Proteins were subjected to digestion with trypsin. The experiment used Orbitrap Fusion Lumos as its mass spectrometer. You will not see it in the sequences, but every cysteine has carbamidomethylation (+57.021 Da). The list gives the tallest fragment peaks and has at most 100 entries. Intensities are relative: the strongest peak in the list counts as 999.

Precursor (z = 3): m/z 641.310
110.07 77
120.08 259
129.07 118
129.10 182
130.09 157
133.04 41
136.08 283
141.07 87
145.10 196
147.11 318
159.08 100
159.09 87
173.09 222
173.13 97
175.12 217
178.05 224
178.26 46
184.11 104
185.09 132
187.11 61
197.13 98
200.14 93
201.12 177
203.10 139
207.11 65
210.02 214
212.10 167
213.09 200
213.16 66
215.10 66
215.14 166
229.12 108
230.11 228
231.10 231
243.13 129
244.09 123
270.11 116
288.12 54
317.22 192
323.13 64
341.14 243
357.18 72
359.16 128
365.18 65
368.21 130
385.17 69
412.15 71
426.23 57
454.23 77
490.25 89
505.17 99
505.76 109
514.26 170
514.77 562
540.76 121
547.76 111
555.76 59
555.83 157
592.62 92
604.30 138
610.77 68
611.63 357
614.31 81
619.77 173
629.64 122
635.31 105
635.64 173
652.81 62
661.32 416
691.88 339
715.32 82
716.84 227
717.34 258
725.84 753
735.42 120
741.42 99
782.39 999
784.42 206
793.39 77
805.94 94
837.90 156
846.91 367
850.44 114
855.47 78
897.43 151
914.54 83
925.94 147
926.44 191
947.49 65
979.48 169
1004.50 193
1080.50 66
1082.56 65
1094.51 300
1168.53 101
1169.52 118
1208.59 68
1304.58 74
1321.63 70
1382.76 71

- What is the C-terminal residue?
  It is lysine (K).

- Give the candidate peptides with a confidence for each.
  AGTQ(deam)IENIDEDFRDGLK
Certainty: 99%
Other candidates: none

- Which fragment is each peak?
  120.08 (imm(F)) | 129.07 (b2) | 129.10 (y1-18) | 130.09 (y1-17) | 141.07 (internal GT-18) | 147.11 (y1) | 159.08 (internal GT) | 201.12 (internal ID-28) | 203.10 (internal TQ(deam)-28) | 212.10 (b3-18) | 213.09 (internal TQ(deam)-18) | 215.14 (internal Q(deam)I-28) | 229.12 (internal ID) | 230.11 (b3) | 231.10 (internal TQ(deam)) | 243.13 (internal Q(deam)I) | 244.09 (internal EN) | 270.11 (internal GTQ(deam)-18) | 288.12 (internal GTQ(deam)) | 317.22 (y3) | 341.14 (b4-18) | 357.18 (internal IEN) | 359.16 (b4) | 368.21 (y6(2+)) | 454.23 (b5-18) | 490.25 (y8(2+)) | 547.76 (y9(2+)) | 604.30 (y10(2+)) | 635.31 (precursor-18(3+)) | 635.64 (precursor-17(3+)) | 652.81 (y11-17(2+)) | 661.32 (y11(2+)) | 715.32 (b7) | 716.84 (y12-18(2+)) | 717.34 (y12-18(2+) isotope) | 725.84 (y12(2+)) | 735.42 (y6) | 782.39 (y13(2+)) | 837.90 (y14-18(2+)) | 846.91 (y14(2+)) | 850.44 (y7) | 897.43 (y15(2+)) | 925.94 (y16(2+)) | 926.44 (y16(2+) isotope) | 979.48 (y8) | 1094.51 (y9) | 1321.63 (y11)

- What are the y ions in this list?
  y1, y3, y6, y7, y8, y9, y10, y11, y12, y13, y14, y15 and y16.

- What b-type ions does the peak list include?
  b2, b3, b4 and b7.

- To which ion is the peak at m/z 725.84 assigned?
  The peak at m/z 725.84 comes from y12(2+), that is, the last 12 residues (ENIDEDFRDGLK), charge 2+.

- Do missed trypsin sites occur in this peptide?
  The peptide has 1, after R13.